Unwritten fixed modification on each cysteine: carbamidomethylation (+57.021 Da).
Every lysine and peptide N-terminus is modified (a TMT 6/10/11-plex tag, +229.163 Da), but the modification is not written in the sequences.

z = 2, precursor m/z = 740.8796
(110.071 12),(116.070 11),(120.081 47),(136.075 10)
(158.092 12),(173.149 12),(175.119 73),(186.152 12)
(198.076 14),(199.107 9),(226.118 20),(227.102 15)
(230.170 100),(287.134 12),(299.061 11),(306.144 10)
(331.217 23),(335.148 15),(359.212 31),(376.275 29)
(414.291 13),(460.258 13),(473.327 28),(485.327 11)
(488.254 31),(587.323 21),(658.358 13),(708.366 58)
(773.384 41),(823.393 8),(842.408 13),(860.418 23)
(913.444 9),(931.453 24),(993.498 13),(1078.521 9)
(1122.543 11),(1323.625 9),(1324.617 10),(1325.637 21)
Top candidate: EQ(deam)VAN(deam)SAFVER
Confidence: 99%
Modifications: deamidation on Q2 and deamidation on N5; Formula: C61[13C]4H102N15[15N]O23; Mass error: +2.6 ppm; Explained intensity: 70%; Bonds covered: 9 of 10; Measured neutral mass: 1479.745 Da; Residues the ladder does not order: V9-E10
Fragment ions: 120.081 is Imm-F | 158.092 is y(1)-17 | 175.119 is y(1) | 230.170 is cleaved tag | 287.134 is y(2)-17 | 306.144 is internal SAF | 331.217 is a(1) | 359.212 is b(1) | 460.258 is a(2) | 488.254 is b(2) | 587.323 is b(3) | 658.358 is b(4) | 708.366 is y(6) | 773.384 is b(5) | 823.393 is y(7) | 842.408 is b(6)-18 | 860.418 is b(6) | 913.444 is b(7)-18 | 931.453 is b(7) | 993.498 is y(9) | 1078.521 is b(8) | 1122.543 is y(10)

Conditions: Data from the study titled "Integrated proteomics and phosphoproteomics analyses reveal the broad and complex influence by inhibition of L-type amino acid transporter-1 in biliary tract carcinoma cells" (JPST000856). The sample was taken from Homo sapiens. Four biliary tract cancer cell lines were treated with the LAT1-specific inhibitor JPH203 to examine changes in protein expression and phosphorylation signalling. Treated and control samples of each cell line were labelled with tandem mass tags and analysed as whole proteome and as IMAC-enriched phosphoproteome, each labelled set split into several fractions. Experimental condition: strain: HuCCT1; material: biliary tract cancer cells; extract: whole proteome. The peptides result from digestion with trypsin. Which instrument? Q Exactive.